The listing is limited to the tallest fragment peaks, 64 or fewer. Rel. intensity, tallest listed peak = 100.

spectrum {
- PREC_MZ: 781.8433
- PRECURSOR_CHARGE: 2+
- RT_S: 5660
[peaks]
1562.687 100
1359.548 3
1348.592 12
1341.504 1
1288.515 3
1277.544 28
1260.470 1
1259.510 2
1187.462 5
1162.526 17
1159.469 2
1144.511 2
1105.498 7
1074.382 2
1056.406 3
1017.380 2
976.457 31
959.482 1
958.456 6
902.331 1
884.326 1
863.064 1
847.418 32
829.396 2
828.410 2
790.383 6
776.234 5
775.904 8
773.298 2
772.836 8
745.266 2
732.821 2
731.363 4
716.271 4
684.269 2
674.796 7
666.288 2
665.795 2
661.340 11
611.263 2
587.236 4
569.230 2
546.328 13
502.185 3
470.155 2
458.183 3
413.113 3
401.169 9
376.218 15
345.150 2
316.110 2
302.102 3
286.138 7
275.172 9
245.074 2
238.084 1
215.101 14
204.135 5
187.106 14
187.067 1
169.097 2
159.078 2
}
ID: DVADGEEGEDGLTAGK
Conf.: firm
Modifications: none; Calculated mass: 1561.6744 Da; Precursor error: -1.5 ppm; Observed mass: 1561.672 Da; Termini: one end was not made by the enzyme; Residues the ladder does not order: D1-V2, G15-K16
Annotation: parent = 1562.687, y9 = 847.418, y10 = 976.457, y13 = 1277.544, y12 = 1162.526, y4 = 376.218, b2 = 215.101, a2 = 187.106, y6 = 546.328, y14 = 1348.592, y7 = 661.340, y3 = 275.172, b4 = 401.169, parent-H2O^2 = 772.836, y14^2 = 674.796, y11 = 1105.498, b3 = 286.138, y8 = 790.383, y10-H2O = 958.456, y2 = 204.135, b12 = 1187.462, b6 = 587.236, b7 = 716.271, b13 = 1288.515, b14 = 1359.548, b5 = 458.183, b6-H2O = 569.230, y14-NH3^2 = 666.288, b8 = 773.298, int GEE = 316.110, y14-H2O^2 = 665.795, y12-H2O = 1144.511, b11 = 1074.382, y9-H2O = 829.396, b10 = 1017.380, a12 = 1159.469, b9-H2O = 884.326, b9 = 902.331

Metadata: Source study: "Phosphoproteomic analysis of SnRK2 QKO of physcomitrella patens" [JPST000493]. The study looks for phosphoproteins that act downstream of SnRK2 protein kinases in abscisic acid (ABA) signalling in the moss Physcomitrella patens. Phosphoproteomes of a SnRK2 quadruple knockout mutant were measured by label-free LC-MS/MS, presumably alongside wild type. The digestion used trypsin. The data come from TripleTOF 5600.